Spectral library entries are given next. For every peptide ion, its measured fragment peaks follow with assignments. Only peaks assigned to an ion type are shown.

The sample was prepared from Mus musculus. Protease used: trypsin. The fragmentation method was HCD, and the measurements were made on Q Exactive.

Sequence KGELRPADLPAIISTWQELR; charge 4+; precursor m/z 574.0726
159.090 = 25.1 (imm. W) / 169.097 = 14.1 (b2-17) / 175.117 = 44.4 (y1) / 288.200 = 19.5 (y2)
417.245 = 15.6 (y3) / 490.778 = 41.4 (b9^2) / 539.302 = 16.6 (b10^2) / 545.303 = 24.5 (y4)
631.362 = 59.4 (b12^2) / 731.384 = 63.1 (y5) / 832.430 = 25.6 (y6) / 919.458 = 100.0 (y7)
1148.633 = 20.6 (b11)
Confidence: 99%